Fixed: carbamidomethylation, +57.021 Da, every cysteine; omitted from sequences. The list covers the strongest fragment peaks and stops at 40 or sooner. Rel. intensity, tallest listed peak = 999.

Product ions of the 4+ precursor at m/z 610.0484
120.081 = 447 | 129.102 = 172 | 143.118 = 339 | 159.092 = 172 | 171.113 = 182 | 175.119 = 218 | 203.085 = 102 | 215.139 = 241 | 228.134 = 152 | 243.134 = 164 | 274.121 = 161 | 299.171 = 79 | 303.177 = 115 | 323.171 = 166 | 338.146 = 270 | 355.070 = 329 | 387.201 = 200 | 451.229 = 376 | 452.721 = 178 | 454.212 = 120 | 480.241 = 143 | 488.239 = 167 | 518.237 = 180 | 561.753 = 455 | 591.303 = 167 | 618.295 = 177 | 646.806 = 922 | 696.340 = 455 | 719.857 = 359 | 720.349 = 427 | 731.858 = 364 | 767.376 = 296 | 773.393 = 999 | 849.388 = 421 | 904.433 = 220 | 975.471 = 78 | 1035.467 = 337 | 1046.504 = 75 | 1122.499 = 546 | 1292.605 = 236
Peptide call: EAHLPPGAMAAVGLSWEECKQR 0.98
Theoretical neutral mass: 2436.1678 Da
Precursor error: -1.4 ppm
Share of listed intensity explained: 83%
Backbone bonds with an ion: 16 of 21
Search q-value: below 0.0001
Protein's organism: Homo sapiens
Stretches of unproven order: E1-H3, G7-A8, C19-K20
Fragment assignments: 175.12: y1 +R; 303.18: y2 +Q; 591.30: y4 +CK; 720.35: y5 +E; 849.39: y6 +E; 1035.47: y7 +W; 518.24: y7(2+); 1122.50: y8 +S; 561.75: y8(2+); 618.30: y9(2+) +L; 1292.61: y10 +G; 646.81: y10(2+); 696.34: y11(2+) +V; 731.86: y12(2+) +A; 767.38: y13(2+) +A; 338.15: b3 +EAH; 451.23: b4 +L; 323.17: b6(2+) +PP; 773.39: b8 +GA; 387.20: b8(2+); 904.43: b9 +M; 452.72: b9(2+); 975.47: b10 +A; 488.24: b10(2+); 1046.50: b11 +A; 143.12: internal-AV-CO; 171.11: internal-AV; 203.09: internal-AM; 228.13: internal-AVG; 274.12: internal-SW; 299.17: internal-AAVG; 454.21: internal-PPGAM; 159.09: W immonium

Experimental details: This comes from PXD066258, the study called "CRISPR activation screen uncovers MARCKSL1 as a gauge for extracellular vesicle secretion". Source organism: Homo sapiens. Enzyme used for proteolysis: trypsin. Peptides were fragmented with HCD.